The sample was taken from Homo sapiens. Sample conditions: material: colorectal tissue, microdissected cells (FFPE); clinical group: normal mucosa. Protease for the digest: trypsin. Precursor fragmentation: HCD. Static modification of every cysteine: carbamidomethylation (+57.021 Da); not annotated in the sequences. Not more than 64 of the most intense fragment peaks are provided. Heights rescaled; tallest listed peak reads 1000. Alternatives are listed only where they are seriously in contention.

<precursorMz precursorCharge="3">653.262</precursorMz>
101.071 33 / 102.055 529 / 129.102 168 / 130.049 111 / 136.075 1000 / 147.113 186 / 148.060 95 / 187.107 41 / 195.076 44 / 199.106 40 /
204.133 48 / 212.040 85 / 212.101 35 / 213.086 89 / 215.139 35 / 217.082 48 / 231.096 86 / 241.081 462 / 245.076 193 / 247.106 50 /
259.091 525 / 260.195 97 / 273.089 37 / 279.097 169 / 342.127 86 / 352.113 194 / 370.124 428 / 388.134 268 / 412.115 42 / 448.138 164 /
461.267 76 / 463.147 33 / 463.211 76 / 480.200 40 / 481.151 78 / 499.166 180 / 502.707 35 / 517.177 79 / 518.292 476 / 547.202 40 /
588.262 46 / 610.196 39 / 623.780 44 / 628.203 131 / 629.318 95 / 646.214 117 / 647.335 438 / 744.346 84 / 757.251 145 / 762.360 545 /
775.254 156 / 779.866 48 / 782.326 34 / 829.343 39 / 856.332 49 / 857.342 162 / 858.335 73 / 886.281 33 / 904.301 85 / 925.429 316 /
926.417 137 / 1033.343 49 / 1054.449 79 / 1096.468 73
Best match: EEEEEEEEYDEGSNLK
Conf.: 99%
Competing matches: none
Mods: none | Chemical formula: C79H116N18O40 | Calculated monoisotopic mass: 1956.7596 Da | Intensity explained: 77% | Organism: Homo sapiens | Order not shown by the fragments: S13-N14
Ions assigned: 102.055 = a1 | 129.102 = y1-H2O | 136.075 = immonium Y | 147.113 = y1 | 217.082 = internal DE-CO | 231.096 = a2 | 241.081 = b2-H2O | 245.076 = internal DE | 259.091 = b2 | 260.195 = y2 | 279.097 = internal YD | 370.124 = b3-H2O | 388.134 = b3 | 461.267 = y4 | 463.211 = y8++ | 499.166 = b4-H2O | 517.177 = b4 | 518.292 = y5 | 628.203 = b5-H2O | 629.318 = y6-H2O | 646.214 = b5 | 647.335 = y6 | 744.346 = y7-H2O | 757.251 = b6-H2O | 762.360 = y7 | 775.254 = b6 | 886.281 = b7-H2O | 904.301 = b7 | 925.429 = y8 | 1033.343 = b8 | 1054.449 = y9